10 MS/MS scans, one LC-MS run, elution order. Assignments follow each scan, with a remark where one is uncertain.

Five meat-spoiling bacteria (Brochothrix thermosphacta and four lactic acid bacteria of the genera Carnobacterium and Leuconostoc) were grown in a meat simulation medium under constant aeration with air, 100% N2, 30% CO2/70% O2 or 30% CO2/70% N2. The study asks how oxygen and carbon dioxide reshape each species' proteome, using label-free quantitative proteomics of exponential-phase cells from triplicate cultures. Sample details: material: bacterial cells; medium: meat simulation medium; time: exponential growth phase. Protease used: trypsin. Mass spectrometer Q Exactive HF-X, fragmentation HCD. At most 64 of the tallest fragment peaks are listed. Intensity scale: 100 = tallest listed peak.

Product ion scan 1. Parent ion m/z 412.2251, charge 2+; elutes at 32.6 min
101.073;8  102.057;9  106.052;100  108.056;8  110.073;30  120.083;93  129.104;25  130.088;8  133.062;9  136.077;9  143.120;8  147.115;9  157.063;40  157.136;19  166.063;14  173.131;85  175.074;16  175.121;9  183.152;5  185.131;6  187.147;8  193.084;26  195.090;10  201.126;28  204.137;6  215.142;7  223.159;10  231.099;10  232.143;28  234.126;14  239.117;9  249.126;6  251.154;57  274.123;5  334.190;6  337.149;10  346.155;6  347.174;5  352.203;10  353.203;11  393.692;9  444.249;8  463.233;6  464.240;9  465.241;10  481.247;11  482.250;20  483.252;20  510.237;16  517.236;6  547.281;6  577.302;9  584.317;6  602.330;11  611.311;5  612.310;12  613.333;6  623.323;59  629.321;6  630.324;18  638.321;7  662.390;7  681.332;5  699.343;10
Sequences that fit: none found

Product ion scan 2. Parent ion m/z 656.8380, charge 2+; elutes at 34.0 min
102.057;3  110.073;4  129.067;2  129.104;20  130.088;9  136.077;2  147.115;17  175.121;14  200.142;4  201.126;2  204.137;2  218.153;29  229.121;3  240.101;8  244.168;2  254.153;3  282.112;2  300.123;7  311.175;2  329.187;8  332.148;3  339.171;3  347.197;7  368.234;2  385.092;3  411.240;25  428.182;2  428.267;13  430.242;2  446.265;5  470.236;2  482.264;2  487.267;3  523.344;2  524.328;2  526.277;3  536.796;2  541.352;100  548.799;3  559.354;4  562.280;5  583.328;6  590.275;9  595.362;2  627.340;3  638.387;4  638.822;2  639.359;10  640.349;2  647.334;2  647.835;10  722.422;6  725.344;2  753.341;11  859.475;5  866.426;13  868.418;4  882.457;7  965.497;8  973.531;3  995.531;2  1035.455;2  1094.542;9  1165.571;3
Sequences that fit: {"DTTIDQLGH[Carbamidomethyl]AGK": "70%"}
Peak labels:
110.073 → Imm-H
129.104 → y1-H2O
130.088 → y1-NH3
147.115 → y1
204.137 → y2
300.123 → b3-H2O
526.277 → y5
548.799 → y10++
639.359 → y6
647.835 → prec-H2O++
882.457 → y8
995.531 → y9

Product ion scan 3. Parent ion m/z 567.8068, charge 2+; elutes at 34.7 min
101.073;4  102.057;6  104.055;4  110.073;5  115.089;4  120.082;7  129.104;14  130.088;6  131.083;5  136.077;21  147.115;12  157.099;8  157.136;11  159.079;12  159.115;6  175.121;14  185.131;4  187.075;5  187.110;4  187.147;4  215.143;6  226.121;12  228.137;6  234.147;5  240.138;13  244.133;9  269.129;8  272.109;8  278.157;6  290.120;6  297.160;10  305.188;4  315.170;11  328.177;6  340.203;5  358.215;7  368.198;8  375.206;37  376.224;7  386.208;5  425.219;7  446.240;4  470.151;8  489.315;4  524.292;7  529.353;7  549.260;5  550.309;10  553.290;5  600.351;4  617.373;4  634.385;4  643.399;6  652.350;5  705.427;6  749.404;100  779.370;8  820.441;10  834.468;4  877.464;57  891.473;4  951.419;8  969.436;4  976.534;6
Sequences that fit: {"ASVGAPQVSYR": "99%"}
Mods: none
Elemental formula: C49H79N15O16
Peak labels:
101.073 → Imm-Q
129.104 → internal-VG-CO
131.083 → a2
136.077 → Imm-Y
157.099 → internal-VG
159.079 → b2
159.115 → internal-SV-CO
175.121 → y1
187.110 → internal-SV
226.121 → internal-PQ
228.137 → internal-QV
240.138 → b3-H2O
244.133 → internal-SVG
297.160 → b4-H2O
315.170 → b4
358.215 → a5
368.198 → b5-H2O
375.206 → y6++
386.208 → b5
425.219 → y3
524.292 → y4
652.350 → y5
749.404 → y6
820.441 → y7
877.464 → y8
976.534 → y9

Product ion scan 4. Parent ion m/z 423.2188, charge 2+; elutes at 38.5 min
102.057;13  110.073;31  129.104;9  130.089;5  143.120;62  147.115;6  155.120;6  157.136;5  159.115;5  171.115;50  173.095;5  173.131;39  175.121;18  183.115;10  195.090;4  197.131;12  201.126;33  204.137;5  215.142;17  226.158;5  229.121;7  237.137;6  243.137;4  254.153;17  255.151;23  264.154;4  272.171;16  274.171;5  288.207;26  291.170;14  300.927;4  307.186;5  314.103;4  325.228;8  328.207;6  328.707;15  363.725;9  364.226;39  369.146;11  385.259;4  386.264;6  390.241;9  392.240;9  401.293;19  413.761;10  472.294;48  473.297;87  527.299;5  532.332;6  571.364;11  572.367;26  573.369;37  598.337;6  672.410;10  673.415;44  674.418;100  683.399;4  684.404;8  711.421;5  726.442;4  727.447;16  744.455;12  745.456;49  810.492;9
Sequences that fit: {"[Glu->pyro-Glu]-ESDMILR": "30%"}
Peak labels:
102.057 → Imm-E
175.121 → y1
288.207 → y2
314.103 → b3
401.293 → y3
532.332 → y4

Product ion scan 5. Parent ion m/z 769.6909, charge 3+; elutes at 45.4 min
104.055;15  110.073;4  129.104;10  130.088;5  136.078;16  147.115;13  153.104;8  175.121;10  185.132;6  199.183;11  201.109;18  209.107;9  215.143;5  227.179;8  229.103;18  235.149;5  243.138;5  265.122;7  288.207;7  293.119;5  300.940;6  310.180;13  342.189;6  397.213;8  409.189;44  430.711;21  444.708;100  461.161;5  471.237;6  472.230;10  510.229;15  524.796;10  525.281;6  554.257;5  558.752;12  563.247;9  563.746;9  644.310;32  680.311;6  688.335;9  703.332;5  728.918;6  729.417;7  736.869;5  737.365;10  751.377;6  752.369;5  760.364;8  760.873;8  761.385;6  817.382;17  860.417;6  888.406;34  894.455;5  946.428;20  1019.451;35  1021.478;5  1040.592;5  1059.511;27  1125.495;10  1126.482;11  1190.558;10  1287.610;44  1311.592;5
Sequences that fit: {"AHELHDNAMPMLEEYQSYK with an M+1 precursor": "99%"}
Mods: none
Elemental formula: C100H148N26O33S2
Protein: DNA-directed RNA polymerase subunit omega (rpoZ, A0A2R8A1B2)
Peak labels:
104.055 → Imm-M
110.073 → Imm-H
129.104 → y1-H2O
130.088 → y1-NH3
136.078 → Imm-Y
147.115 → y1
201.109 → internal-MP-CO
209.107 → b2
215.143 → internal-EL-CO
229.103 → internal-MP
243.138 → internal-EL
265.122 → internal-EY-CO
293.119 → internal-EY
310.180 → y2
342.189 → internal-PML
397.213 → y3
409.189 → b7++
444.708 → b8++
471.237 → internal-PMLE
510.229 → b9++
558.752 → b10++
644.310 → y10++
688.335 → y5
703.332 → b6
817.382 → y6
860.417 → a8
888.406 → b8
946.428 → y7
1019.451 → b9
1059.511 → y8
1190.558 → y9
1287.610 → y10

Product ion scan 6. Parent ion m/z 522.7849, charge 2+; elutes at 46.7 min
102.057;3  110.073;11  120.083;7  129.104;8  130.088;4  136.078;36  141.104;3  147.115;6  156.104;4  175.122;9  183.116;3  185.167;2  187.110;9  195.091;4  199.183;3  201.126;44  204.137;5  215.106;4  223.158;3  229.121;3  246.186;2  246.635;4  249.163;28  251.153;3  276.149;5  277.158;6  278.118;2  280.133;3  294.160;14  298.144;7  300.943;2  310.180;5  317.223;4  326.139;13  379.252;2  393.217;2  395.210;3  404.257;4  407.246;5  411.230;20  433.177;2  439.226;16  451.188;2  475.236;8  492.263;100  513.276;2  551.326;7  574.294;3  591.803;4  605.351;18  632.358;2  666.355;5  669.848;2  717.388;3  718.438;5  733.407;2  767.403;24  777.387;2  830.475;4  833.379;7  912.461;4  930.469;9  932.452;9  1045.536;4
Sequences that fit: {"IYTDFSLGK with an M+1 precursor": "99%"}
Mods: none
Elemental formula: C49H74N10O15
Protein: Mga helix-turn-helix domain-containing protein (CKN69_03210, A0A7Z8D0V1)
Peak labels:
120.083 → Imm-F
129.104 → y1-H2O
130.088 → y1-NH3
136.078 → Imm-Y
147.115 → y1
187.110 → y2-NH3
204.137 → y2
249.163 → a2
277.158 → b2
317.223 → y3
404.257 → y4
451.188 → internal-TDFS
513.276 → prec-H2O++
551.326 → y5
666.355 → y6
767.403 → y7
912.461 → y8-H2O
930.469 → y8

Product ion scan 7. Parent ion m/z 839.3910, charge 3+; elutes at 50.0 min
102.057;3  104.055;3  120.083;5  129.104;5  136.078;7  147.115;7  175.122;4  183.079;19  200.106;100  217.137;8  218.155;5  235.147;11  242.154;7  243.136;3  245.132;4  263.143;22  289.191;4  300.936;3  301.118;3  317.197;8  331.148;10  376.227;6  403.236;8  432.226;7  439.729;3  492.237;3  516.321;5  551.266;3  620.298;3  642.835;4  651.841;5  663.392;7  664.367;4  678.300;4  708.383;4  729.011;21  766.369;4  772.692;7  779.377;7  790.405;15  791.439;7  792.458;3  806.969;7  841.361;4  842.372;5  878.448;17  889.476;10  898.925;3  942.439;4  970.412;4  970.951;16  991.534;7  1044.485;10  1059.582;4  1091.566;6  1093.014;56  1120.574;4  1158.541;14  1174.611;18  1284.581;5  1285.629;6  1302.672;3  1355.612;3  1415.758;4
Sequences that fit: {"AQMPFGSIEQAAGEKEYMDDAAR with an M+1 precursor": "99%"}
Mods: none
Elemental formula: C106H163N29O38S2
Peak labels:
102.057 → Imm-E
104.055 → Imm-M
120.083 → Imm-F
136.078 → Imm-Y
175.122 → y1
183.079 → b2-NH3
200.106 → b2
217.137 → internal-PF-CO
243.136 → internal-IE
245.132 → internal-PF
317.197 → y3
331.148 → b3
432.226 → y4
678.300 → y6
729.011 → y20+++
772.692 → y21+++
841.361 → y7
842.372 → y15++
898.925 → y16++
942.439 → y17++
970.412 → y8
970.951 → y18++
1044.485 → y19++
1093.014 → y20++
1158.541 → y21++
1284.581 → y11
1355.612 → y12

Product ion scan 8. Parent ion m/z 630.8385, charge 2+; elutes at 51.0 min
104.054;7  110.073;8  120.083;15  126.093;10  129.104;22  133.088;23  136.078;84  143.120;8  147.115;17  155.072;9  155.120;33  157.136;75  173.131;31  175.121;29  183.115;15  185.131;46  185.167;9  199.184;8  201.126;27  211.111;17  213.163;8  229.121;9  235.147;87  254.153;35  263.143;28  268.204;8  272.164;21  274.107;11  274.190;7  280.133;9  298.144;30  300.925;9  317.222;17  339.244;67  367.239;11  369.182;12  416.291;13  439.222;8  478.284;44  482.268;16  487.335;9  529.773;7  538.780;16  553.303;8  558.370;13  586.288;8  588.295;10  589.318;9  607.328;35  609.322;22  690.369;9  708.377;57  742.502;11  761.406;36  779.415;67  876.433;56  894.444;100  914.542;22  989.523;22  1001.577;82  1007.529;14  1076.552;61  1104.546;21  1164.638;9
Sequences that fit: {"ALSLD[Dehydrated]ATEGFVR": "85%"}
Mods: dehydration on D5
Elemental formula: C56H89N15O18
Protein: Dihydrolipoyl dehydrogenase (lpdA, A0A7Z8G4T7)
Peak labels:
120.083 → Imm-F
157.136 → a2
173.131 → internal-LS-CO
175.121 → y1
183.115 → internal-LD[Dehydrated]-CO
185.131 → b2
201.126 → internal-LS
211.111 → internal-LD[Dehydrated]
254.153 → b3-H2O
272.164 → b3
274.190 → y2
280.133 → internal-SLD[Dehydrated]-H2O
298.144 → internal-SLD[Dehydrated]
367.239 → b4-H2O
369.182 → internal-SLD[Dehydrated]A
478.284 → y4
482.268 → b5
529.773 → y10-H2O++
538.780 → y10++
553.303 → b6
589.318 → y5-H2O
607.328 → y5
690.369 → y6-H2O
708.377 → y6
761.406 → y7-H2O
779.415 → y7
876.433 → y8
989.523 → y9
1076.552 → y10

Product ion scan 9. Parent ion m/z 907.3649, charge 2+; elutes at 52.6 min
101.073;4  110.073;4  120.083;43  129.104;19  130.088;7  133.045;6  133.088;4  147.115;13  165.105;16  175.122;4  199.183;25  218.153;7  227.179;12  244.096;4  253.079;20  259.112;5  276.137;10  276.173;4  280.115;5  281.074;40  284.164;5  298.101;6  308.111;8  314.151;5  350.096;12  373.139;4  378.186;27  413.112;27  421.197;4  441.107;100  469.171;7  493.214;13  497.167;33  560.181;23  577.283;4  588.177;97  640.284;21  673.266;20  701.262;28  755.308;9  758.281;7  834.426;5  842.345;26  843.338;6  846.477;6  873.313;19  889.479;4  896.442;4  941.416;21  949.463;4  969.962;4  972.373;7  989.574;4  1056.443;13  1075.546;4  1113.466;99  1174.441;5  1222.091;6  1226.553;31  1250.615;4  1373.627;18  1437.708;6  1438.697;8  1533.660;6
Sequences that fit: {"C[Pyro-carbamidomethyl]HC[Carbamidomethyl]FIGDVSDFDC[Carbamidomethyl]AK": "75%"}
Peak labels:
110.073 → Imm-H
120.083 → Imm-F
129.104 → y1-H2O
130.088 → y1-NH3
133.045 → Imm-C(cam)
147.115 → y1
218.153 → y2
253.079 → a2
280.115 → internal-C[Carbamidomethyl]F-CO
281.074 → b2
298.101 → internal-HC[Carbamidomethyl]
308.111 → internal-C[Carbamidomethyl]F
378.186 → y3
413.112 → a3
421.197 → internal-C[Carbamidomethyl]FI
441.107 → b3
493.214 → y4
560.181 → a4
588.177 → b4
640.284 → y5
673.266 → a5
701.262 → b5
755.308 → y6
758.281 → b6
842.345 → y7
873.313 → b7
941.416 → y8
1056.443 → y9
1113.466 → y10
1174.441 → b10
1226.553 → y11
1373.627 → y12
1533.660 → y13

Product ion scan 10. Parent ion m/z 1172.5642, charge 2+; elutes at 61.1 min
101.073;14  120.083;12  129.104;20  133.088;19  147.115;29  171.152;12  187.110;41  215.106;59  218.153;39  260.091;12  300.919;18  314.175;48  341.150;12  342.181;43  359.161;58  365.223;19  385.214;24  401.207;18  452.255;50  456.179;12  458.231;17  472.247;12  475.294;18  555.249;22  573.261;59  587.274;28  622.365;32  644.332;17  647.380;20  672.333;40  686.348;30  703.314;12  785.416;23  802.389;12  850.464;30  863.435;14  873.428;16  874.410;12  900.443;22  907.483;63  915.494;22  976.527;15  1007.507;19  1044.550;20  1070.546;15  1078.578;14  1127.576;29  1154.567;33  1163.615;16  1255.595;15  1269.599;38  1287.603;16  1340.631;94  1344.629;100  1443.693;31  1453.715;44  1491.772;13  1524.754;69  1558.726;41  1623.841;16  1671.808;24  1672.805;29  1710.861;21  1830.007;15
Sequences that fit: {"DVVSGDVLDVGC[Carbamidomethyl]GYGPMGLSFAK with an M+1 precursor": "99%"}
Mods: carbamidomethylation on C12
Elemental formula: C102H159N25O34S2
Protein: Class I SAM-dependent methyltransferase (CKN69_03555, A0A2R7ZTS2)
Peak labels:
120.083 → Imm-F
129.104 → y1-H2O
147.115 → y1
187.110 → a2
215.106 → b2
218.153 → y2
260.091 → internal-SGD
314.175 → b3
359.161 → internal-VSGD
365.223 → y3
385.214 → internal-GDVL
401.207 → b4
452.255 → y4
458.231 → b5
555.249 → b6-H2O
573.261 → b6
622.365 → y6
644.332 → a7
672.333 → b7
785.416 → b8
850.464 → y8
900.443 → b9
907.483 → y9
1070.546 → y10
1127.576 → y11
1269.599 → y12-H2O
1287.603 → y12
1344.629 → y13
1443.693 → y14
1558.726 → y15
1671.808 → y16
1672.805 → y16 isotope